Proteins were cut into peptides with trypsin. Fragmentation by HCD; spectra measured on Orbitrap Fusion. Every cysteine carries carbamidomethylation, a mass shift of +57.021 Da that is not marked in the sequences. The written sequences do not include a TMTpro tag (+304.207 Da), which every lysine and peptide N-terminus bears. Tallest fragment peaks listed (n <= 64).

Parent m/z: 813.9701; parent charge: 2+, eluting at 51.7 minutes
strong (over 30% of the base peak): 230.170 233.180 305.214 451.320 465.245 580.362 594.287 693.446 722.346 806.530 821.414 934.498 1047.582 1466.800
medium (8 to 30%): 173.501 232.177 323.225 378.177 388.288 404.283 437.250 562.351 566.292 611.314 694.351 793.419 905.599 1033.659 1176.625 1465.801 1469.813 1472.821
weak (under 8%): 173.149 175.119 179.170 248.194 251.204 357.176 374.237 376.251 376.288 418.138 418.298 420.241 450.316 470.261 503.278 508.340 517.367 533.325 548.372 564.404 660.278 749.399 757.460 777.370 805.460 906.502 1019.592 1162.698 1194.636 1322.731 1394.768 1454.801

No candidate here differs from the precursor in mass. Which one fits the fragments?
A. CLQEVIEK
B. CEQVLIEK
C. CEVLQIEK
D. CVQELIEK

B: CEQVLIEK. Ion matches (b and y): 8 for A, 14 for B, 10 for C and 10 for D.

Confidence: confident
Explained peaks: tag ion (305.214), int EQV (357.176), a1 (437.250), y1 (451.320), b1 (465.245), int EQVL (470.261), y2-H2O (562.351), a2 (566.292), y2 (580.362), b2 (594.287), y3 (693.446), a3 (694.351), b3 (722.346), a4 (793.419), parent-NH3++ (805.460), y4 (806.530), b4 (821.414), y5 (905.599), a5 (906.502), b5 (934.498), a6 (1019.592), y6 (1033.659), b6 (1047.582), y7 (1162.698), b7 (1176.625)